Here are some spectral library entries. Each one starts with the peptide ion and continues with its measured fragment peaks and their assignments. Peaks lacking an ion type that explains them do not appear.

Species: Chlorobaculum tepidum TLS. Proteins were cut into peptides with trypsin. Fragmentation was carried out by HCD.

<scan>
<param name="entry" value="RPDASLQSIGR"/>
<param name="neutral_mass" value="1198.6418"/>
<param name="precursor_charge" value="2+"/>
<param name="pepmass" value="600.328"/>
<m_z>1043.5481 1026.5193 1025.5376 968.5147 946.4948 940.5199 929.4658 855.4306 839.4005 838.4044 837.4221 831.4675 813.4545 768.4010 760.4291 673.3974 640.3426 591.8156 591.3227 522.2783 419.2150 369.1880 345.2245 254.1607 215.1133 201.1227</m_z>
<I>496 49 120 92 242 48 194 157 53 50 78 683 53 111 107 48 82 999 368 51 52 434 47 154 117 61</I>
<assignment>"y10" "y10-NH3" "b10" "b9" "y9" "a9" "y9-NH3" "b8" "b8-NH3 13C" "b8-NH3" "b8-H2O" "y8" "y8-H2O" "b7" "y7" "y6" "b6" "prec-NH3^2" "prec-H2O^2" "y10^2" "b8-H2O^2" "b3" "y3" "b2" "y2-NH3" "internal SL"</assignment>
</scan>
Confidence: very high, 99%

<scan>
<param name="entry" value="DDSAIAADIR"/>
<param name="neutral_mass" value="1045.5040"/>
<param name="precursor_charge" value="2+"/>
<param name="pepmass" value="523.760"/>
<m_z>816.4567 729.4246 658.3880 545.3044 528.2783 474.2672 403.2296 389.1304 371.1923 371.1200 318.0934 300.0829 290.0984 288.2031 271.1762 258.1083 231.0611 203.0663 185.1285</m_z>
<I>227 193 570 783 28 134 56 126 28 348 190 556 35 999 41 44 310 147 34</I>
<assignment>"y8" "y7" "y6" "y5" "y5-NH3" "y4" "y3" "b4" "internal IAAD" "b4-H2O" "b3" "b3-H2O" "a3" "y2" "y2-NH3" "internal AAD" "b2" "a2" "internal AI"</assignment>
</scan>
Confidence: very high, 99%

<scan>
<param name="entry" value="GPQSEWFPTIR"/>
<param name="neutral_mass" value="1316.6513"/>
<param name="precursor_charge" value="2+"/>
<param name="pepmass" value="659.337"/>
<m_z>1163.5859 1146.5577 1145.5806 1035.5254 1017.5200 948.4934 819.4507 633.3719 486.3036 469.2765 353.1469 283.1401</m_z>
<I>273 176 84 999 72 397 929 473 591 217 68 153</I>
<assignment>"y9" "y9-NH3" "y9-H2O" "y8" "y8-H2O" "y7" "y6" "y5" "y4" "y4-NH3" "b4-NH3" "b3"</assignment>
</scan>
Confidence: high, 90%